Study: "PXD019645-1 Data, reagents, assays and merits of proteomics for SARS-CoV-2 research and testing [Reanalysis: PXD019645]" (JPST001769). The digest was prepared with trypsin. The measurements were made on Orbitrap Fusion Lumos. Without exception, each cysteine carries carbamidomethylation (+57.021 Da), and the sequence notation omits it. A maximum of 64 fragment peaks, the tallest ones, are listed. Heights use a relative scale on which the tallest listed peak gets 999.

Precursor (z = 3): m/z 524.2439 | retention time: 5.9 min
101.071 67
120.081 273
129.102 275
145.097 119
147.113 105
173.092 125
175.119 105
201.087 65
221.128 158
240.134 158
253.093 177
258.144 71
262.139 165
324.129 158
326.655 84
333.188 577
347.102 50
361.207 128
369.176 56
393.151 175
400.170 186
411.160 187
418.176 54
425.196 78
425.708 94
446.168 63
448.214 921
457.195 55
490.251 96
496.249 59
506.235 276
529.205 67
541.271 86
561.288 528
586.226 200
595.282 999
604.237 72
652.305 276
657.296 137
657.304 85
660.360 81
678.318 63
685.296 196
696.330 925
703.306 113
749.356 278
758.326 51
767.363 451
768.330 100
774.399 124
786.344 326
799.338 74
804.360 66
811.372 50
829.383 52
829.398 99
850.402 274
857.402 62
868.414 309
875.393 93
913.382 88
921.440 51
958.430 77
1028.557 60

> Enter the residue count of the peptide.
14 residues.

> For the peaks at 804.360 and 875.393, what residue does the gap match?
Here the gap is 71.033, a match for alanine (A) with its residue mass of 71.037.

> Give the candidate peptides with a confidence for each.
EKECGVTATFDASR (0.99)

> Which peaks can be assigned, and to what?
{"120.081": "F immonium", "145.097": "internal TA-CO", "173.092": "internal TA", "175.119": "y1", "240.134": "b2-H2O", "258.144": "b2", "333.188": "y3", "347.102": "internal ECG", "369.176": "b3-H2O", "418.176": "internal KEC", "425.708": "y8-H2O++", "446.168": "internal ECGV", "448.214": "y4", "529.205": "b4-H2O", "586.226": "b5-H2O", "595.282": "y5", "604.237": "b5", "657.296": "y12++", "678.318": "y6-H2O", "685.296": "b6-H2O", "696.330": "y6", "703.306": "b6", "749.356": "y7-H2O", "767.363": "y7", "786.344": "b7-H2O", "804.360": "b7", "850.402": "y8-H2O", "868.414": "y8", "875.393": "b8", "958.430": "b9-H2O"}

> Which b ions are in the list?
b2, b5, b6, b7 and b8.